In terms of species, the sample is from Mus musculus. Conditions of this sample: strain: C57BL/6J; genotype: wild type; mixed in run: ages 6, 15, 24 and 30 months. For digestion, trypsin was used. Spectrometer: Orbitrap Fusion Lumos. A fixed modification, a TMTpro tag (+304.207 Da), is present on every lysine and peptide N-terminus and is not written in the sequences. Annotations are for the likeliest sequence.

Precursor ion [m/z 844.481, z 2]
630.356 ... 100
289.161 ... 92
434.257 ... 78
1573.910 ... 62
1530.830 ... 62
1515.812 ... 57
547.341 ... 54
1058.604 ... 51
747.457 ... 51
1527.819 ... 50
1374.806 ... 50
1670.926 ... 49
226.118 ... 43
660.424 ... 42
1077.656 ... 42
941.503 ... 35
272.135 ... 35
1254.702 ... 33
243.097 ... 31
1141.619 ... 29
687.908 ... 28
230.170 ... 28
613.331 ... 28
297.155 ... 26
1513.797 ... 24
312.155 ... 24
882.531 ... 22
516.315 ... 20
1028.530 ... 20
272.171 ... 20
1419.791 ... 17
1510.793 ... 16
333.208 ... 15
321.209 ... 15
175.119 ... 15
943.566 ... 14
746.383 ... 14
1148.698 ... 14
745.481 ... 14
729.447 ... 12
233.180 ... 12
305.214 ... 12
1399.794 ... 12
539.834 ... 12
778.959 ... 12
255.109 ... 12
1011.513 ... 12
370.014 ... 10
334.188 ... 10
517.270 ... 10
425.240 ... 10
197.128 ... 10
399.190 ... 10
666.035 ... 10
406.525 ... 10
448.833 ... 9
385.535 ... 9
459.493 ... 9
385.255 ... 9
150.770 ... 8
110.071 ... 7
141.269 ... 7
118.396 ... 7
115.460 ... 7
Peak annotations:
197.128 → int(PV)
272.135 → y2-NH3+
289.161 → y2+
305.214 → tag ion
312.155 → int(PVD)
425.240 → int(PVDI)
434.257 → b1+
517.270 → y4+
547.341 → b2+
613.331 → y5-NH3+
630.356 → y5+
660.424 → b3+
729.447 → b4-H2O+
747.457 → b4+
941.503 → y8+
1011.513 → y9-NH3+
1028.530 → y9+
1058.604 → b7+
1141.619 → y10+
1254.702 → y11+
1399.794 → b10+
Candidates, best first:
* EILSPVDIIDRN	high, 99%
Mods: only the fixed ones
Chemical formula: C68[13C]7H127N17[15N]2O24
Calculated mass: 1686.9477 Da
Cleavages seen: 7 of 11
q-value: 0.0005
Source protein: Phospholipid phosphatase 3 (Plpp3, Q99JY8)
Termini: one end was not made by the enzyme
Residues whose order the peaks leave open: P5-D7, I9-D10, R11-N12